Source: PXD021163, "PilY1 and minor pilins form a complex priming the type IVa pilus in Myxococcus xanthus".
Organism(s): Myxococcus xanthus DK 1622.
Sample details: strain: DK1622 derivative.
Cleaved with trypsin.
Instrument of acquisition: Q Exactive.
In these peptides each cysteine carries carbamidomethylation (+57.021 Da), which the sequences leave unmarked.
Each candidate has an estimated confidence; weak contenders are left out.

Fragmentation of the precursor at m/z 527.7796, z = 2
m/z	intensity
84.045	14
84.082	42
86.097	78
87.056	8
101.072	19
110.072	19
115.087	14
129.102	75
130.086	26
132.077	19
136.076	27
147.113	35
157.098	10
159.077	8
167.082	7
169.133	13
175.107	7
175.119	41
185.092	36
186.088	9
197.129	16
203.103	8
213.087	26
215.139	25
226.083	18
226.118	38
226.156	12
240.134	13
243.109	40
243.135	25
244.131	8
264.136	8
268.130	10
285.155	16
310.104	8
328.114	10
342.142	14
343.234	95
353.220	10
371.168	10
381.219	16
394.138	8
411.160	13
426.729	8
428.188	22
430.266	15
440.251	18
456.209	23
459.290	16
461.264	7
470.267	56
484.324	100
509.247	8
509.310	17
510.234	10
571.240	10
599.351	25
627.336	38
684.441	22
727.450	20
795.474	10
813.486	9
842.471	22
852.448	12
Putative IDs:
1) DPDKDPVLR: 99%
Mods: none | Monoisotopic mass: 1053.5455 Da | Mass error: -0.8 ppm | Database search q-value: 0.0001 | Organism: Myxococcus xanthus | Order not shown by the fragments: P6-L8
Ion assignments:
484.324  y4
86.097  immonium L/I
470.267  y8 2+
84.082  immonium K-NH3
175.119  y1
185.092  a2
213.087  b2
599.351  y5
456.209  b4
842.471  y7
727.450  y6
440.251  internal-KDPV
571.240  b5
328.114  b3
310.104  b3-H2O
461.264  y8-H2O 2+